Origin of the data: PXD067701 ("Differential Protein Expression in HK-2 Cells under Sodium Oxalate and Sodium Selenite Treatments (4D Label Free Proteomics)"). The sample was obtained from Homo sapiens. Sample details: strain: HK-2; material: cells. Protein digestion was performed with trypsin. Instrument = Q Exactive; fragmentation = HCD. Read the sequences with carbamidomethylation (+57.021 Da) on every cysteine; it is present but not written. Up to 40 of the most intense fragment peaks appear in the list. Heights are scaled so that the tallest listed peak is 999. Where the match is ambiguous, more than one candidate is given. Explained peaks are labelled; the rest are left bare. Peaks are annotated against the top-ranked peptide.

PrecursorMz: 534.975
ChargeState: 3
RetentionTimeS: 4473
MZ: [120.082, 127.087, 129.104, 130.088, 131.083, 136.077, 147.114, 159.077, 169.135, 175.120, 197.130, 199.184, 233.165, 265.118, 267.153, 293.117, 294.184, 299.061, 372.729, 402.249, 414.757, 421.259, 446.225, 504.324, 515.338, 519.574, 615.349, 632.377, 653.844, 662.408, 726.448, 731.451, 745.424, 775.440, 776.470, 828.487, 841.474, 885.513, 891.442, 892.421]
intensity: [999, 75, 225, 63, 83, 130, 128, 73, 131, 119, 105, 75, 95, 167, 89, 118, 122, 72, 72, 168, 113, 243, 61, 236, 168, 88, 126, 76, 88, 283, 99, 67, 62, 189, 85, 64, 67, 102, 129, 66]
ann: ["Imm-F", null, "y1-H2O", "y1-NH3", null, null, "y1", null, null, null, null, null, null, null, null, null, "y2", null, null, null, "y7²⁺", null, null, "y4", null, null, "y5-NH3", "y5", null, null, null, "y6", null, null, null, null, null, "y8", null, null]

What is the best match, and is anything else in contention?
- AKEEIFGPVQPLFK | 99%

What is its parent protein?
Aldehyde dehydrogenase X, mitochondrial (ALDH1B1, P30837), residues 413 to 426.

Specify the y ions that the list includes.
y1, y2, y4, y5, y6, y7 and y8.

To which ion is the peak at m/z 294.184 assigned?
m/z 294.184 corresponds to y2, i.e. the last 2 residues (FK), charge 1+.

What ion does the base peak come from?
m/z: 120.082 | Ion: Imm-F | Description: the immonium ion of phenylalanine